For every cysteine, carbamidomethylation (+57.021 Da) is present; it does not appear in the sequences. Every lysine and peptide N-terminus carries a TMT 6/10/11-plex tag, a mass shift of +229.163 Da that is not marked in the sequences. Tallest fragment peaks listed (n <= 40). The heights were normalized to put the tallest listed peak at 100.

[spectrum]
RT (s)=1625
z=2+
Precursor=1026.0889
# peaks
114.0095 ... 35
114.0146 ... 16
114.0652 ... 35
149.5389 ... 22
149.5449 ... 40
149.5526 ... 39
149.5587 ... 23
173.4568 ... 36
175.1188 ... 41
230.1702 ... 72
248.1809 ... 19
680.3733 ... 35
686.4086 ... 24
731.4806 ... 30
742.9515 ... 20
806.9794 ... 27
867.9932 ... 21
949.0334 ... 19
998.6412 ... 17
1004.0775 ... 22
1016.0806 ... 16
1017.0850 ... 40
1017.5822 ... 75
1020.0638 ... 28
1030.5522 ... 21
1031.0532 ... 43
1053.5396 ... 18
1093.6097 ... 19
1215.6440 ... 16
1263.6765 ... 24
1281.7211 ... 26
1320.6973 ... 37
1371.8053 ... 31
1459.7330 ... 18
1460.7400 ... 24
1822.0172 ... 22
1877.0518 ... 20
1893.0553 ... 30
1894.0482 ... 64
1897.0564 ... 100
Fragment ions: 175.1188 y1+, 230.1702 intact tag, 680.3733 y5+, 686.4086 b9++, 731.4806 b3+, 742.9515 b10++, 806.9794 b11++, 867.9932 y13++, 998.6412 b6+, 1017.0850 parent-H2O++, 1017.5822 parent-NH3++, 1053.5396 y8+, 1263.6765 y10+, 1320.6973 y11+, 1371.8053 b9+, 1877.0518 b13+
Peptide candidates: {"SGKGPILMELQTYR": "near certain"}
Molecular formula: C86[13C]8H157N21[15N]2O25S; Theoretical neutral mass: 2050.1651 Da; Precursor mass error: -0.9 ppm; Backbone bonds with an ion: 8 of 13; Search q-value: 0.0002; Measured neutral mass: 2050.163 Da

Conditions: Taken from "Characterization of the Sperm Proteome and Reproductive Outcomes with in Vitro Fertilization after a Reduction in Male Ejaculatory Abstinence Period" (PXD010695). The sample was prepared from Homo sapiens. The sample: material: sperm from semen; clinical group: normal. Digestion enzyme: trypsin. Mass spectrometer Orbitrap Fusion, fragmentation HCD.